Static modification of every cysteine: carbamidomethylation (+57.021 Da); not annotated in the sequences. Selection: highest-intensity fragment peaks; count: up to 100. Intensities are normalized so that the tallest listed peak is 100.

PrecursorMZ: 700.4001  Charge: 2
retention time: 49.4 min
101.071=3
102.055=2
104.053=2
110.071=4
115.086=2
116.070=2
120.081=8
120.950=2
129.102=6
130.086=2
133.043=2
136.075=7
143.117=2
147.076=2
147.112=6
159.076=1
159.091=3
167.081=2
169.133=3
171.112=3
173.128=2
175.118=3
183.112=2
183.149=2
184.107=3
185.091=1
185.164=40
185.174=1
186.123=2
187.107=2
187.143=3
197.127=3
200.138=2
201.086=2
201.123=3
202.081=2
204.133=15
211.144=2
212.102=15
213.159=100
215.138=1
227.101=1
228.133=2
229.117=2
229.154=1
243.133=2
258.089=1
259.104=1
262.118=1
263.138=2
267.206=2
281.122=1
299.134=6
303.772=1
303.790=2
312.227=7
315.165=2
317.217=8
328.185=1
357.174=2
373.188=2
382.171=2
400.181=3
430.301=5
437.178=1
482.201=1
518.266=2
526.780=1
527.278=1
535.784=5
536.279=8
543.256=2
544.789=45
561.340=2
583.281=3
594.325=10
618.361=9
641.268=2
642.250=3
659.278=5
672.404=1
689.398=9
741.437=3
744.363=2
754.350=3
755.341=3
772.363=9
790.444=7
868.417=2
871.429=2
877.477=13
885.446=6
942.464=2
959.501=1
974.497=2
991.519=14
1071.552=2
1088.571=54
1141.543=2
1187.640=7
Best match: IVVPNSTAGMIIGK
ID confidence: 99%
Alternatives: none
Modified residues: none
Elemental formula: C62H110N16O18S
Error: -3.4 ppm
Intensity explained: 74%
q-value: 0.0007
Precursor neutral mass: 1398.786 Da
Labelled peaks: 147.11: y1, 204.13: y2, 317.22: y3, 430.30: y4, 561.34: y5, 618.36: y6, 689.40: y7, 790.44: y8, 877.48: y9, 991.52: y10, 1088.57: y11, 544.79: y11^2, 1187.64: y12, 594.33: y12^2, 213.16: b2, 312.23: b3, 129.10: y1-H2O, 130.09: y1-NH3, 186.12: y2-H2O, 187.11: y2-NH3, 974.50: y10-NH3, 1071.55: y11-NH3, 535.78: y11-H2O^2, 536.28: y11-NH3^2, 185.16: a2, 143.12: internal IG-CO, 169.13: internal VP-CO, 171.11: internal IG, 184.11: internal PN-CO, 197.13: internal VP, 202.08: internal NS, 212.10: internal PN, 281.12: internal PNS-H2O, 299.13: internal PNS, 373.19: internal AGMI, 400.18: internal PNST, 104.05: imm(M)

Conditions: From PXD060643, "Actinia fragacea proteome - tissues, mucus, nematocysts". Sample organism: Actinia fragacea. Sample conditions: extract: SDT buffer protein extract, trypsin digest. Peptides were generated by digestion with trypsin. These are HCD spectra acquired on Q Exactive HF.